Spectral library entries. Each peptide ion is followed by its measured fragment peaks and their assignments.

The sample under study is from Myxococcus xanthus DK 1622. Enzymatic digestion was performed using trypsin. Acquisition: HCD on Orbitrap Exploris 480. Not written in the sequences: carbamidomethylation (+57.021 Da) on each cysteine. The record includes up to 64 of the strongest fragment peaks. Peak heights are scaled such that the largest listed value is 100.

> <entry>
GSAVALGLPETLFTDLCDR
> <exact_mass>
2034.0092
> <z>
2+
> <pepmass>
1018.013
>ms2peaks
252.584: 3
287.170: 4 a(4)
315.165: 4 b(4)
358.210: 5 a(5)
368.200: 3 b(5)-H2O
382.210: 4
386.204: 10 b(5)
392.559: 4
400.219: 4
425.368: 4
454.271: 6
457.240: 4
481.280: 7 b(6)-H2O
487.227: 4
499.286: 6 b(6)
528.317: 7 a(7)
538.303: 8 b(7)-H2O
556.314: 16 b(7)
563.262: 7 y(4)
570.320: 6
641.392: 4
643.333: 3
651.383: 12 b(8)-H2O
669.394: 14 b(8)
779.344: 4 y(6)
884.373: 4
926.401: 4 y(7)
1065.503: 7
1140.539: 5 y(9)
1165.537: 7
1166.541: 11
1278.670: 4
1279.637: 10
1366.631: 100 y(11)
1391.679: 5
1392.708: 7
1479.718: 8 y(12)
1536.735: 30 y(13)
1537.730: 32 y(13) iso1
1578.769: 7
1649.811: 7 y(14)
1650.835: 11
1720.854: 6 y(15)
Reliability: 99%

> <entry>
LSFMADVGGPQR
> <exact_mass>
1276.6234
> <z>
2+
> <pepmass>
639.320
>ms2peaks
251.121: 19 int FM-CO
270.182: 5
272.171: 7
279.117: 10 int FM
292.166: 6
318.181: 16
330.181: 40 b(3)-H2O
341.145: 9
348.191: 19 b(3)
352.199: 8
366.148: 6 int SFM
369.225: 28
400.228: 6 y(3)
403.234: 5
405.251: 5
417.255: 8
437.186: 6 int SFMA
440.265: 23
457.251: 19 y(4)
465.181: 7 int FMAD
514.273: 64 y(5)
517.226: 25
518.238: 5
532.274: 5
568.321: 21
571.789: 6
602.364: 9
613.342: 40 y(6)
621.321: 7
621.660: 6
625.335: 9
629.339: 16
630.327: 7
630.821: 5
634.284: 11
655.354: 31
728.368: 63 y(7)
744.380: 6
747.393: 5
763.316: 17
772.401: 17
776.403: 12
789.917: 6
790.432: 6
799.405: 100 y(8)
802.416: 8
831.417: 6
852.451: 5
852.960: 7
862.388: 26
880.409: 6
888.476: 5
889.487: 13
916.464: 8
930.446: 56 y(9)
931.468: 26
931.983: 25
961.472: 7
988.524: 5
998.495: 5
1064.521: 11
1077.518: 26 y(10)
1112.543: 10
1164.547: 19 y(11)
Reliability: 99%

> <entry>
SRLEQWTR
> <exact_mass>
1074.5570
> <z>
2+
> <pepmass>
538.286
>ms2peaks
253.093: 47
259.140: 10 y(2)-NH3
276.168: 8 y(2)
281.052: 13
283.049: 17
299.061: 15
301.060: 19
313.187: 21
322.187: 13
399.698: 11
416.035: 8
416.156: 8
417.036: 22
424.691: 11
432.233: 60
480.259: 8
481.234: 28
486.267: 18 b(4)
489.277: 16
505.107: 8
516.267: 11
516.786: 6
517.279: 8
520.255: 8
520.764: 6
521.240: 9
523.279: 6
528.774: 15
529.281: 42 p-H2O++
529.775: 41 p-NH3++
532.290: 8
533.271: 10
534.267: 6
590.304: 16 y(4)
591.315: 8
604.309: 12
614.324: 13 b(5)
659.381: 21
660.363: 9
695.377: 16
710.864: 6
718.376: 14
719.336: 36 y(5)
766.420: 9
775.370: 8
776.365: 10
800.413: 16 b(6)
809.418: 9
822.448: 30
830.361: 9
831.351: 8
832.425: 43 y(6)
833.420: 54
848.375: 100
849.365: 91
857.440: 7
863.465: 25
901.460: 12 b(7)
902.471: 12 b(7) iso1
919.476: 7
938.439: 6
946.496: 21
961.460: 20
962.445: 19
Reliability: 99%